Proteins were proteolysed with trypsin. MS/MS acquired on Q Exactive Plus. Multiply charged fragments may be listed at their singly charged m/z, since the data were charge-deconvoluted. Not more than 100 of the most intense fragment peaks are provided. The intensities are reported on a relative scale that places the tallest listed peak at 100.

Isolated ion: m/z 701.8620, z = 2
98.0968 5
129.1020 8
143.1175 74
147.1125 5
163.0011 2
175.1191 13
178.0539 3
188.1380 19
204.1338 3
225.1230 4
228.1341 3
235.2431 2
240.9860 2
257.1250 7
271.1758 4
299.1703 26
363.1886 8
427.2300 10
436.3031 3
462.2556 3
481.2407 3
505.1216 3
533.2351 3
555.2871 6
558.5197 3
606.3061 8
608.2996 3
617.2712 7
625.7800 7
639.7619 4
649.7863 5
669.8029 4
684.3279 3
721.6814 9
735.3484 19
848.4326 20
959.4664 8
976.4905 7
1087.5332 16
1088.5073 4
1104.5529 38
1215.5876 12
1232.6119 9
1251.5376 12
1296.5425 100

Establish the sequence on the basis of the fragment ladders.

In neutral form, the 2+ precursor at m/z 701.8620 has a mass of 1401.709 Da.

y series, C-terminal residue first, counted from water plus a proton (19.018):
y1 147.1125: +128.0947 = K
y3 363.1886: +216.0761 = a gap consistent with D + T, or E + S
y4 462.2556: +99.0670 = V
y6 606.3061: +144.0505 = a gap consistent with G + S
y7 735.3484: +129.0423 = E
y8 848.4326: +113.0842 = L/I
y9 976.4905: +128.0579 = Q
y10 1104.5529: +128.0624 = Q
y11 1232.6119: +128.0590 = Q
From the final y ion to the whole peptide (MH+): 170.10 = L/I with the terminal +57.02

b ladder, read from the N-terminal end, beginning with a proton (1.007):
b(n) 299.1703: +298.1630 = a gap that this step does not resolve
b(n) 427.2300: +128.0597 = Q
b(n) 555.2871: +128.0571 = Q

These singly charged ions give only part of the sequence: [Carbamidomethyl]-LQQQLE{144.0505}V{216.0761}K. Each L may be isoleucine.

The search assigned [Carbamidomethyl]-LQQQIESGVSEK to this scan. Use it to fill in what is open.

SG weighs 144.053, for the gap of 144.0505.
SE weighs 216.075, for the gap of 216.0761.
Peptide mass: 1401.710 Da (calculated).

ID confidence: 85%
What each peak is:
129.1020  y1-H2O
143.1175  a1
147.1125  y1
257.1250  internal QQ
271.1758  a2
299.1703  b2
363.1886  y3
427.2300  b3
462.2556  y4
555.2871  b4
606.3061  y6
608.2996  y11-NH3 2+
735.3484  y7
848.4326  y8
959.4664  y9-NH3
976.4905  y9
1087.5332  y10-NH3
1104.5529  y10
1215.5876  y11-NH3
1232.6119  y11